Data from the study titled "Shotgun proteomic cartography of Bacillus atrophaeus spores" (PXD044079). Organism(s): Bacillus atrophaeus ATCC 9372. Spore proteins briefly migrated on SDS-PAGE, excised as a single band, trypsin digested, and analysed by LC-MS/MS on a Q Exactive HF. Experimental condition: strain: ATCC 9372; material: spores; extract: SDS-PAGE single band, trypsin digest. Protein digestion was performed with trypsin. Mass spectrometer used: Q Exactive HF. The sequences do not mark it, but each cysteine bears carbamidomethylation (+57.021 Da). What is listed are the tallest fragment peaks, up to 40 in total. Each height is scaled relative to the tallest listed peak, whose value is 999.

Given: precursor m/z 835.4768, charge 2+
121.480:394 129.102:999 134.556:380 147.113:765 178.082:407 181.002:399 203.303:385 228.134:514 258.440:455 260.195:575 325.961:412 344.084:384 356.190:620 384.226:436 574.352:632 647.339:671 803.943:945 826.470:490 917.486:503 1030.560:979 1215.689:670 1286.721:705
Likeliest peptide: VGVQAGKIEVDGASVIK
Estimated confidence: 90%
Formula: C73H128N20O24
Monoisotopic mass: 1668.9410 Da
Precursor error: -1.2 ppm
Intensity explained: 67%
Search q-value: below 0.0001
Protein: GerA germination receptor protein (BATR1942_14455, A0ABM5M118)
Taxon: Bacillus atrophaeus
Annotated peaks:
- 129.10: a2
- 147.11: y1
- 228.13: int VQ
- 260.20: y2
- 356.19: int GVQA
- 384.23: b4
- 574.35: y6
- 647.34: b14-H2O^2
- 826.47: precursor-H2O^2
- 917.49: y9
- 1030.56: y10
- 1215.69: y12
- 1286.72: y13